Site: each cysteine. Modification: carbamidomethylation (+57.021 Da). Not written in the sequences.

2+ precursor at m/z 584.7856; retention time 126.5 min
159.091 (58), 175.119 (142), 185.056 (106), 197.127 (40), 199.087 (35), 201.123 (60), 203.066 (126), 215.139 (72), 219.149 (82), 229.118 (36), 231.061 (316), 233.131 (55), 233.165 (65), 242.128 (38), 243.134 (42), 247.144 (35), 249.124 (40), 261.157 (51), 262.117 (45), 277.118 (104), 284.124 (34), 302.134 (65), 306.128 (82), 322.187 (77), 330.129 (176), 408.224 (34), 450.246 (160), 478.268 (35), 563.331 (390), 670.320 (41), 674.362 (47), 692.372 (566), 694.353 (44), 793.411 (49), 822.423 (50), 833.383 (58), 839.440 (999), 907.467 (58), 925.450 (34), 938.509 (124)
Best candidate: DDVFEIQFR
Conf.: 0.99
Chemical formula: C53H77N13O17; Precursor mass error: +0.5 ppm; Bonds covered: 7 of 8; Source protein: Uncharacterized protein aq_1176 (aq_1176, O67237); Taxon: Aquifex aeolicus; Measured neutral mass: 1167.557 Da
Matched peaks:
| m/z | ion |
|---|---|
| 175.119 | y_1 |
| 203.066 | a_2 |
| 215.139 | internal-EI-CO |
| 219.149 | internal-VF-CO |
| 231.061 | b_2 |
| 243.134 | internal-EI |
| 247.144 | internal-VF |
| 249.124 | internal-FE-CO |
| 277.118 | internal-FE |
| 302.134 | a_3 |
| 322.187 | y_2 |
| 330.129 | b_3 |
| 450.246 | y_3 |
| 563.331 | y_4 |
| 674.362 | y_5-H2O |
| 692.372 | y_5 |
| 839.440 | y_6 |
| 938.509 | y_7 |

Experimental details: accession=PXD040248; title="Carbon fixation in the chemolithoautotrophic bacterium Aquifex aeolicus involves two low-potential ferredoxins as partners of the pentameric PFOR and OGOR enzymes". Species: Aquifex aeolicus. The proteins had been digested by trypsin. Acquisition details: instrument Q Exactive, fragmentation HCD.